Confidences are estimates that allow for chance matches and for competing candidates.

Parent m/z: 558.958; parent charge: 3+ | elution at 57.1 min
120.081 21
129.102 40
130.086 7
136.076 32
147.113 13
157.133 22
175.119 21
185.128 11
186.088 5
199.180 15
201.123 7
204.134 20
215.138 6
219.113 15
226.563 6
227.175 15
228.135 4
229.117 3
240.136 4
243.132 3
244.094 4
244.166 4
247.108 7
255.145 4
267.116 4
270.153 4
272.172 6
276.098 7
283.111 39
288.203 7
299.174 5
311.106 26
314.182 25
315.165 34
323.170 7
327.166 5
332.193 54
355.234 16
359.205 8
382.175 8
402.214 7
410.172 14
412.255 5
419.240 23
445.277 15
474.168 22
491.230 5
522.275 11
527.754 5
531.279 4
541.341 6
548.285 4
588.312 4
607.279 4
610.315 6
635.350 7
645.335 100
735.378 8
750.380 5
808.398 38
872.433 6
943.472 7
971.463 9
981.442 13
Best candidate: INEVYIAHFGGEAVR
Conf.: 0.90
Modified residues: none
Formula: C76H115N21O22
Theoretical neutral mass: 1673.8526 Da
Intensity explained: 13%
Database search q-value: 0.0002
Protein: Histidine--tRNA ligase (hisS, H9UEH2)
Protein positions: 323-337
Protein's organism: Fervidobacterium pennivorans
Neutral mass: 1673.852 Da
Ion assignments: 136.08 immonium Y; 120.08 immonium F; 175.12 y_1+; 735.38 y_7+; 943.47 y_9+; 610.32 y_11++; 872.43 y_8+; 588.31 y_6+; 228.14 b_2+
Likely also present: M(+15.99)YYPEPFR [z=2] - 311.11 b_2+; 419.24 y_3+; 474.17 b_3+; 548.29 y_4+; 645.34 y_5+; 808.40 y_6+; 971.46 y_7+

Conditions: Material from Fervidobacterium pennivorans DSM 9078 was analysed. Recorded for this sample: strain: DSM 9078; genome: CP003260. Digestion enzyme: trypsin. The mass spectrometer used for acquisition was Orbitrap Exploris 480.